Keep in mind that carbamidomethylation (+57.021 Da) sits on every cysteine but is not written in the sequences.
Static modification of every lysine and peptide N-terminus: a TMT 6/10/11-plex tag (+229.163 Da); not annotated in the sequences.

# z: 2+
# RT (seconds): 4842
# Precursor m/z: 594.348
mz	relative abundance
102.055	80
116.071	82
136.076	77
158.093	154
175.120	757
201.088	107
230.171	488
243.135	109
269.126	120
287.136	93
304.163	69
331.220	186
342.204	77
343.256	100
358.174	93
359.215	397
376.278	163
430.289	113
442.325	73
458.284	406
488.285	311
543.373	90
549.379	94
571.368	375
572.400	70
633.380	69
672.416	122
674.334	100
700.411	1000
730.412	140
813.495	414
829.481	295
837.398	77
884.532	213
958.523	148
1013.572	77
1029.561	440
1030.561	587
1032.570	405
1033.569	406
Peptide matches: {"EVLELAER": 0.99}
Mods: only the fixed ones
Elemental formula: C49[13C]4H91N12[15N]O17
Explained intensity: 67%
Cleavages seen: 7 of 7
Source protein: 2-succinyl-5-enolpyruvyl-6-hydroxy-3-cyclohexene-1-carboxylate synthase (menD, B8FTY8)
Protein's organism: Desulfitobacterium hafniense
Measured neutral mass: 1186.681 Da
Ion assignments:
  175.120 y1
  304.163 y2
  488.285 y4
  730.412 y6
  829.481 y7
  359.215 b1
  458.284 b2
  571.368 b3
  700.411 b4
  813.495 b5
  884.532 b6
  1013.572 b7
  158.093 y1-NH3
  287.136 y2-NH3
  358.174 y3-NH3
  331.220 a1
  430.289 a2
  543.373 a3
  672.416 a4
  201.088 internal AE
  243.135 internal LE
  342.204 internal VLE
  102.055 Imm-E
  230.171 cleaved tag

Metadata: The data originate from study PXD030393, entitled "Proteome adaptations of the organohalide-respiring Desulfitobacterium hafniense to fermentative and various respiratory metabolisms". Species sampled: Desulfitobacterium hafniense DCB-2. Sample details: strain: DCB-2; material: cells; extract: OFF-Gel peptide fraction; fraction: 01. Protease for the digest: trypsin. Acquisition: HCD on Orbitrap Fusion Lumos.